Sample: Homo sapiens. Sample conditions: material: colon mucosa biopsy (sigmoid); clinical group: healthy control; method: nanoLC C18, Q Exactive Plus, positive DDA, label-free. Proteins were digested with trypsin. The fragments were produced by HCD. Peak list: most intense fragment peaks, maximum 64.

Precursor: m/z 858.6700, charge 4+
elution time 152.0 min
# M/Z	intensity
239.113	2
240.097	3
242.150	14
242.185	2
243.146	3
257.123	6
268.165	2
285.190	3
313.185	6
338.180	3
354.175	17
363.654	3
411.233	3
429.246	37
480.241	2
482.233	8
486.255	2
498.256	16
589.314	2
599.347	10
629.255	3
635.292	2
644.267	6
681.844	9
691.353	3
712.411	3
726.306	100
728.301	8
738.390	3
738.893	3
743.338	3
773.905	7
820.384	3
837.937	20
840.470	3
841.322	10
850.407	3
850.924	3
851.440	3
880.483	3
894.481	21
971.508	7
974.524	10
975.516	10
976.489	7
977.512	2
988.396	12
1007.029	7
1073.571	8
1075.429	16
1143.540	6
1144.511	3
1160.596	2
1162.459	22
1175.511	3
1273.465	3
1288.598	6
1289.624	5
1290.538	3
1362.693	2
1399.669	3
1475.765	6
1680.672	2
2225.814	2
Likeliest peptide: AGLAPSGHEGIRPFGVQLPGAQQSSFDPC[Carbamidomethyl]MYR selected as M+1
Confidence: high, 90%
Mods: carbamidomethylation on C29; Chemical formula: C150H228N44O45S2; Calculated mass: 3429.6347 Da; Share of listed intensity explained: 58%; Organism: Homo sapiens; Precursor neutral mass: 3430.651 Da (M+1 peak); Order not fixed by the main ion series: A1-L3, P5-H8, G10-V16, P19-G20, C29-M30, Y31-R32
Labelled peaks: b(3) at 242.150, internal QQ at 257.123, internal LPG at 268.165, a(4) at 285.190, b(4) at 313.185, y(2) at 338.180, internal PGAQ at 354.175, y(5)^2 at 363.654, internal PGAQQ at 482.233, y(4) at 629.255, b(8) at 691.353, y(5) at 726.306, b(16)^2 at 773.905, b(9) at 820.384, b(17)^2 at 837.937, y(6) at 841.322, b(18)^2 at 894.481, b(20)^2 at 971.508, y(7) at 988.396, b(21)^2 at 1007.029, y(8) at 1075.429, y(9) at 1162.459, y(10)-NH3 at 1273.465, y(10) at 1290.538